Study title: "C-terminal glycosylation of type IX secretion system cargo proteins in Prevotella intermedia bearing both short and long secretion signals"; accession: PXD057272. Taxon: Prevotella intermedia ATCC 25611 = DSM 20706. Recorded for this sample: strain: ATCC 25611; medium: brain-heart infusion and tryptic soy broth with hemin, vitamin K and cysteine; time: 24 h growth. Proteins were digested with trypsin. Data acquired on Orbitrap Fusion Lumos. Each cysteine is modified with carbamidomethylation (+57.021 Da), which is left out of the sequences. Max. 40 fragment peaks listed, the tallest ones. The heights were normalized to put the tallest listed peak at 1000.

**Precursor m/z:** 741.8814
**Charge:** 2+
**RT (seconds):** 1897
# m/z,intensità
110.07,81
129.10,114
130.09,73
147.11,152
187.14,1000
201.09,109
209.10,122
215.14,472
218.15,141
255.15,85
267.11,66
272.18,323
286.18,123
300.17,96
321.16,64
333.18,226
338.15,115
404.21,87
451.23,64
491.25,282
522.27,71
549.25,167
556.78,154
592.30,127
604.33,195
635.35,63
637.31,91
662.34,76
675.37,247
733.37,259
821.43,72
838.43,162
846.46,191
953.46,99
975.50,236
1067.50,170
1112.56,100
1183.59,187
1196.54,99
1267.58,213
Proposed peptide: WIAHEIAISEGEK (firm)
PTMs: none
Precursor error: -2.2 ppm
Neutral mass: 1481.748 Da
Explained peaks: a2 = 272.18 | y7 = 733.37 | y9 = 975.50 | y3 = 333.18 | y8 = 846.46 | y11 = 1183.59 | y5 = 549.25 | y10++ = 556.78 | y1 = 147.11 | y11++ = 592.30 | internal-AHE = 338.15 | y1-H2O = 129.10 | y10 = 1112.56 | b2 = 300.17 | b5 = 637.31 | imm. H = 110.07 | y6 = 662.34 | y1-NH3 = 130.09 | b7 = 821.43 | internal-IAHE = 451.23
Further peaks fit a co-eluting peptide: TLAENDYALSADAK, 2+, precursor 741.36. Ions: b2 = 215.14 | y2 = 218.15 | b3 = 286.18 | y4 = 404.21 | y5 = 491.25 | y6 = 604.33 | y7 = 675.37 | y8 = 838.43 | y9 = 953.46 | y10 = 1067.50 | y11 = 1196.54 | y12 = 1267.58